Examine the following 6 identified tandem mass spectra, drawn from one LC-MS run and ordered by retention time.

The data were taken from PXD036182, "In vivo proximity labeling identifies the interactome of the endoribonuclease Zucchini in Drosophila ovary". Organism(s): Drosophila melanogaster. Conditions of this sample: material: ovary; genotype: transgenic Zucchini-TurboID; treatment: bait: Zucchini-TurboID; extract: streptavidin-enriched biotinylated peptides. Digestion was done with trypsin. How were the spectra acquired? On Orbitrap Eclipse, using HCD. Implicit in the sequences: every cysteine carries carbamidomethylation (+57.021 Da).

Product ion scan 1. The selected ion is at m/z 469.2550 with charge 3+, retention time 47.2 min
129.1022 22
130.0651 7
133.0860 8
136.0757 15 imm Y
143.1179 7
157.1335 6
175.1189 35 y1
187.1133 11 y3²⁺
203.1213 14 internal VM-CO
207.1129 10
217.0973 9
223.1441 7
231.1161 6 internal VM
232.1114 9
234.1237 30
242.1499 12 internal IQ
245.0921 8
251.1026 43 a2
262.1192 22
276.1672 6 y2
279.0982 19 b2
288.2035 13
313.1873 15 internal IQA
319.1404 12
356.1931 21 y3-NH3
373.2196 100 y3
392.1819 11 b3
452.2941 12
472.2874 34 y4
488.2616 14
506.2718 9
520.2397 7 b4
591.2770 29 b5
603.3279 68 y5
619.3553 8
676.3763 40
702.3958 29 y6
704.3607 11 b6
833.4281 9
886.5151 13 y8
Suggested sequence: DYIQALVMVPTR (confidence 99%)
Mods: none
Calculated monoisotopic mass: 1404.7435 Da
Matched intensity: 65%
Bond coverage: 10 of 11
Species: Drosophila melanogaster

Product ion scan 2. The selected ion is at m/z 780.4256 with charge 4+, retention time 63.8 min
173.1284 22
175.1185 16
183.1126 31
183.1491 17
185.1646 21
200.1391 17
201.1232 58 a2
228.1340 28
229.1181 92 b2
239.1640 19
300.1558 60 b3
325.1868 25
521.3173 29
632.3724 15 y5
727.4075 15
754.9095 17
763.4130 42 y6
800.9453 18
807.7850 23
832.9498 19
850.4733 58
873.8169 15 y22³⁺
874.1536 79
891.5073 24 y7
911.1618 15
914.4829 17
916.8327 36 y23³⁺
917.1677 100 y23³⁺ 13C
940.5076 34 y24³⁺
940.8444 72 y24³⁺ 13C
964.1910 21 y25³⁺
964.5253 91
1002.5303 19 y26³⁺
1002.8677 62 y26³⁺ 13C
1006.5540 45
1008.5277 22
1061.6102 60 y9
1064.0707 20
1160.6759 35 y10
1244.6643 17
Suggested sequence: LDAAEAQQLLRICAEYIVGLKMETVRK (confidence 90%)
Mods: only the fixed ones
Calculated monoisotopic mass: 3117.6679 Da
Matched intensity: 52%
Bond coverage: 10 of 26
Species: Drosophila melanogaster

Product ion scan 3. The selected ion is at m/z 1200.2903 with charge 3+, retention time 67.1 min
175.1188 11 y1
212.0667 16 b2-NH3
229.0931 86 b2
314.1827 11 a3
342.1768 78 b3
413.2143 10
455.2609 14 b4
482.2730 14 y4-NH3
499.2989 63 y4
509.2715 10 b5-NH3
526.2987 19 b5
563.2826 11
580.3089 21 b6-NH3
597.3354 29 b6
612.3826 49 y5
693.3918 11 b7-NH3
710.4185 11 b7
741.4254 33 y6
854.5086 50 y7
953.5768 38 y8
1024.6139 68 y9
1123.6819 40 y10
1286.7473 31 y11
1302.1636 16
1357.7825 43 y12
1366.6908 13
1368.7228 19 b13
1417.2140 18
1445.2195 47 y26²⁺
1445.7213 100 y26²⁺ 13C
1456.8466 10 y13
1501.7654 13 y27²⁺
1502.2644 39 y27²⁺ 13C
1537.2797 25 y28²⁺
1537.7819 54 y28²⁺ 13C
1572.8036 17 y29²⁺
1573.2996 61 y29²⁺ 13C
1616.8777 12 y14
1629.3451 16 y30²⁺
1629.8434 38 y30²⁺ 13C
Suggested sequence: NNILAALGTENTRPSCAAQCVAYVAVIELPINR (confidence 99%)
Mods: only the fixed ones
Calculated monoisotopic mass: 3597.8396 Da
Matched intensity: 95%
Bond coverage: 19 of 32
Species: Drosophila melanogaster

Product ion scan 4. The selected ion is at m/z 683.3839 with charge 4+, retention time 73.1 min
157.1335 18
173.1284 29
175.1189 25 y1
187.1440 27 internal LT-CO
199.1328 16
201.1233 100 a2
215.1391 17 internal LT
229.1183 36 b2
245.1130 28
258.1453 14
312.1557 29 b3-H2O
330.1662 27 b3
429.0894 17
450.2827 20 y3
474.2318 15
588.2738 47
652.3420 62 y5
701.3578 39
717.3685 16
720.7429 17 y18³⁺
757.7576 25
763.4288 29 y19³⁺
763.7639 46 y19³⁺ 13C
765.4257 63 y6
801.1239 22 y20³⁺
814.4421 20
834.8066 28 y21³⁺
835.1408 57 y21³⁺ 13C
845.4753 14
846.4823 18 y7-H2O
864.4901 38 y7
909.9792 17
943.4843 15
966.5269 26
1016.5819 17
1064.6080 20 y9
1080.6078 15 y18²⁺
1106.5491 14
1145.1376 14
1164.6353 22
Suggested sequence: DLTLQEVQQRIKDVSLVLSDFKR (confidence 90%)
Mods: none
Calculated monoisotopic mass: 2729.5076 Da
Matched intensity: 62%
Bond coverage: 10 of 22
Species: Drosophila melanogaster

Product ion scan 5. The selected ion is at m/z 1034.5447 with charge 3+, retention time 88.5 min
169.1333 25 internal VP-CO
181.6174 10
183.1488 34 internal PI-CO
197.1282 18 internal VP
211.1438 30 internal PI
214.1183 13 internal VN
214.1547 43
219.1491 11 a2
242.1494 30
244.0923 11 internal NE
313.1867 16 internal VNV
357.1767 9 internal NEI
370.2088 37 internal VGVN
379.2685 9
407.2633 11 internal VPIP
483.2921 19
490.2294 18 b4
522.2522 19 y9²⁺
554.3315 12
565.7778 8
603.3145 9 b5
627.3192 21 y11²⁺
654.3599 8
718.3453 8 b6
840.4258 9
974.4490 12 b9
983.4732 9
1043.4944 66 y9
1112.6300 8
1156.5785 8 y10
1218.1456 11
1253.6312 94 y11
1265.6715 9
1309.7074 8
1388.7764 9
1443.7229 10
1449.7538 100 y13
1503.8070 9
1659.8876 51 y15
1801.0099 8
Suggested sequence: FVNEIDAGQVGVNVPIPVPLPMFSFTGTR (confidence 90%)
Mods: none
Calculated monoisotopic mass: 3100.6056 Da
Matched intensity: 73%
Bond coverage: 9 of 28

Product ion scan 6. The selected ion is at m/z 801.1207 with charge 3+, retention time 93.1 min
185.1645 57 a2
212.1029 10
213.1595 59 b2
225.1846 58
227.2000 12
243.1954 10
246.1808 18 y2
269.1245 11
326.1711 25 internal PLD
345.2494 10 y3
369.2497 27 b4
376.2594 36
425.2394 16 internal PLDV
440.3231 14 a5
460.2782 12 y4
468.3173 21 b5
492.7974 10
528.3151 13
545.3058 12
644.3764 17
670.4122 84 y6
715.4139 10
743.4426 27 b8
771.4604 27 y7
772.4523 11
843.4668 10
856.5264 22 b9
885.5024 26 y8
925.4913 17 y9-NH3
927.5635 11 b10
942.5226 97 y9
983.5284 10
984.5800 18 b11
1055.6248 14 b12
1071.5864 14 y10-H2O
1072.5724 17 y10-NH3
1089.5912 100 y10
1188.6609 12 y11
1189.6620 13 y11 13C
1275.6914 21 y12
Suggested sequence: LVVGVFGAIAGAASVFGNTPLDVVK (confidence 99%)
Mods: none
Calculated monoisotopic mass: 2400.3417 Da
Matched intensity: 77%
Bond coverage: 18 of 24
Species: Drosophila melanogaster